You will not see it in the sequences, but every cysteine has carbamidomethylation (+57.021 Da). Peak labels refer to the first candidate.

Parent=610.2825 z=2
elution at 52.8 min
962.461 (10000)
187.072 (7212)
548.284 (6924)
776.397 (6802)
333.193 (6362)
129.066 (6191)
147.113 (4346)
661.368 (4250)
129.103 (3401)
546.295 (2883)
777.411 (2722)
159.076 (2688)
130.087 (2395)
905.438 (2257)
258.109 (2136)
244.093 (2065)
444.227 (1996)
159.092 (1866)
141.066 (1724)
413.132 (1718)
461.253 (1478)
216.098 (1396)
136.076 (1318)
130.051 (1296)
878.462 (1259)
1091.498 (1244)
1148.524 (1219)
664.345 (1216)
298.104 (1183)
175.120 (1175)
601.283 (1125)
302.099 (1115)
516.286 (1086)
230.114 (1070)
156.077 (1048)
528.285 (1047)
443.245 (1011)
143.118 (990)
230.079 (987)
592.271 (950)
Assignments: y1 +K = 147.11 | y2 +W = 333.19 | y3 +Q = 461.25 | y4 +S = 548.28 | y5 +L = 661.37 | y6 +D = 776.40 | y7 +E = 905.44 | y8 +G = 962.46 | y9 +E = 1091.50 | y10 +G = 1148.52 | b2 +AG = 129.07 | b3 +E = 258.11 | y1-H2O = 129.10 | y1-NH3 = 130.09 | y3-H2O = 443.25 | y3-NH3 = 444.23 | a3 = 230.11 | parent-H2O++ = 601.28 | internal GE-CO = 159.08 | internal GE = 187.07 | internal SQ = 216.10 | internal GEG = 244.09 | internal GED = 302.10 | imm W = 159.09
Peptide: AGEGEDLSQWK (prob. 0.99)
Molecular formula: C52H78N14O20
Calculated monoisotopic mass: 1218.5517 Da
Matched intensity: 78%
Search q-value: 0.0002
From protein: Vasa intronic protein (101741313, H9JB09)
Position in protein: 277-287
Protein's organism: Bombyx mori
Precursor neutral mass: 1218.550 Da
Residues the ladder does not order: none

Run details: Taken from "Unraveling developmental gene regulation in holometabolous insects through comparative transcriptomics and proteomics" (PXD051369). Sample origin: Bombyx mori. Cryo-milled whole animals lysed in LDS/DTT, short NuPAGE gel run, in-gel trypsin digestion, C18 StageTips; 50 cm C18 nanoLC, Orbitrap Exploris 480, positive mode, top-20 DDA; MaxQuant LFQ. The sample: material: whole animal; time: pupa, day 3 post-pupation; stage: pupa. The digestion used trypsin. Tandem mass spectra were obtained on Orbitrap Exploris 480 by means of HCD fragmentation.